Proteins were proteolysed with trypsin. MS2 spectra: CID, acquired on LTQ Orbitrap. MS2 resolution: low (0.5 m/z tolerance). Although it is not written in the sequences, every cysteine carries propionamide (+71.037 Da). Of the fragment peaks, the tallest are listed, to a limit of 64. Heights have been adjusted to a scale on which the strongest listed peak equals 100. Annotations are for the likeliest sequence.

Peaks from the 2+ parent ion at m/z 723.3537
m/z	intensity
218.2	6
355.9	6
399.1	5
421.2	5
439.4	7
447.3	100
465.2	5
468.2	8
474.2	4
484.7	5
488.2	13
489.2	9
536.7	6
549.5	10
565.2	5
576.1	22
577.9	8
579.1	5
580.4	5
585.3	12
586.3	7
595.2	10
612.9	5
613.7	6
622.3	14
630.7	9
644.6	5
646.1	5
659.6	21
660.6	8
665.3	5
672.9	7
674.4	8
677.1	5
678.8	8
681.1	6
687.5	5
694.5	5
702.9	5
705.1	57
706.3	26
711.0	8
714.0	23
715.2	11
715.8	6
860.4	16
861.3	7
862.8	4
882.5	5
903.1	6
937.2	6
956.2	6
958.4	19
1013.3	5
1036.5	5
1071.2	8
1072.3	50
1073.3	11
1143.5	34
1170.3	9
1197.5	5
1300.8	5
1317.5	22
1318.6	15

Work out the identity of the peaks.
y4 488.2, y8 860.4, y10 1072.3, y11 1143.5, y12 1317.5, y12²⁺ 659.6, b9 958.4, b10 1071.2, b11 1170.3, y5-H2O 585.3, y8 iso1 861.3, y10 iso1 1073.3, y12 iso1 1318.6

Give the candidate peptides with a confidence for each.
  KCAPDEAGDIVEK - 0.99

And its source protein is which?
Uncharacterized protein (CPZ25_000625, A0A4P9C3F6), residues 551 to 563.

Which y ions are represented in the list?
y4, y8, y10, y11 and y12.